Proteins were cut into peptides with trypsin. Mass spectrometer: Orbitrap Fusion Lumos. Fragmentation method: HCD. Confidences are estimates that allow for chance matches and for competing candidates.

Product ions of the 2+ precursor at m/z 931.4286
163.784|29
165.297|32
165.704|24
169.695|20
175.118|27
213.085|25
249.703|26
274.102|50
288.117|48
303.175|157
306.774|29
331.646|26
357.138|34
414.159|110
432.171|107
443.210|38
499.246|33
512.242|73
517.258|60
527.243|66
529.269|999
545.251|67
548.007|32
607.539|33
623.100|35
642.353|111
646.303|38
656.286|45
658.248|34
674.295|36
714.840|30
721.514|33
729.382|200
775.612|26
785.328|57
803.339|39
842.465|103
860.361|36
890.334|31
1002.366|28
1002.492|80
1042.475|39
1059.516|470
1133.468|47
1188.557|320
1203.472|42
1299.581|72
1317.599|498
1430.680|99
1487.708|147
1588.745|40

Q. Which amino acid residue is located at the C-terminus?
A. It is arginine (R).

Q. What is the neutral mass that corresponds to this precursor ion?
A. Neutral mass: 1860.843 Da; formula: (m/z − 1.00728) × 2.

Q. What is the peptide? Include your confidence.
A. SGETGIEEGC(cam)LSIPEQR [0.99]

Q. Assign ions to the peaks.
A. 175.118 [y1]; 274.102 [b3]; 288.117 [int GET]; 303.175 [y2]; 357.138 [b4-H2O]; 414.159 [b5-H2O]; 432.171 [b5]; 512.242 [y4-NH3]; 517.258 [a6]; 527.243 [b6-H2O]; 529.269 [y4]; 545.251 [b6]; 642.353 [y5]; 646.303 [a7]; 656.286 [b7-H2O]; 674.295 [b7]; 729.382 [y6]; 785.328 [b8-H2O]; 803.339 [b8]; 842.465 [y7]; 860.361 [b9]; 1002.366 [b10-H2O]; 1002.492 [y8]; 1059.516 [y9]; 1133.468 [b11]; 1188.557 [y10]; 1299.581 [y11-H2O]; 1317.599 [y11]; 1430.680 [y12]; 1487.708 [y13]; 1588.745 [y14]

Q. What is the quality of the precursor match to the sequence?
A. The computed m/z is 931.4335; the error is therefore -5.2 ppm.

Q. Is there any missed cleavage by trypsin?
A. No.

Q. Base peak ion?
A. m/z 529.269 corresponds to y4, i.e. the last 4 residues (PEQR), charge 1+.

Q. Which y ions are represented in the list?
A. y1, y2, y4, y5, y6, y7, y8, y9, y10, y11, y12, y13 and y14.